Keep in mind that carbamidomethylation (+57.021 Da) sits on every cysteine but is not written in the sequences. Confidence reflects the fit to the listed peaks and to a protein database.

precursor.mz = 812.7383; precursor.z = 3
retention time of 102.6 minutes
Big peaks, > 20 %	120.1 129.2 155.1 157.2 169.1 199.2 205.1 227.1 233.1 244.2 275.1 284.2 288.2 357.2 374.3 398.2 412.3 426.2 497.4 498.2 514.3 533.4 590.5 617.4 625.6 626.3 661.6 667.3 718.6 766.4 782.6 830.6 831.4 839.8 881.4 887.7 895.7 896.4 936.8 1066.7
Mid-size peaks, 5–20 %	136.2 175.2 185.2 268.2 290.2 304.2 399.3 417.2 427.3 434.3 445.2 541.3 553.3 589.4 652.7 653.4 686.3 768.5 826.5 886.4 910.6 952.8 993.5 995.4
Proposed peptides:
1. TMAFLTSTFHYLLSHPAIDDR - 99%
Elemental formula: C111H166N28O32S
Intensity explained: 20%
Bonds covered: 11 of 20
Observed mass: 2435.193 Da
Fragment annotation:
- 120.1: imm. F
- 233.1: b2
- 412.3: y7^2+
- 936.8: y16^2+
- 205.1: a2
- 136.2: imm. Y
- 304.2: b3
- 175.2: y1
- 686.3: y6
- 910.6: y8
- 993.5: y17^2+
- 589.4: y5
- 290.2: y2
- 886.4: y15^2+

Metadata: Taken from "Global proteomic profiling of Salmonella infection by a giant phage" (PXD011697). The sample was taken from Salmonella phage SPN3US. Experimental condition: material: cells; medium: M9CA medium with glucose. Protein digestion was performed with trypsin. Instrument of acquisition: Orbitrap Fusion Lumos. Fragment tolerance: 0.5 m/z.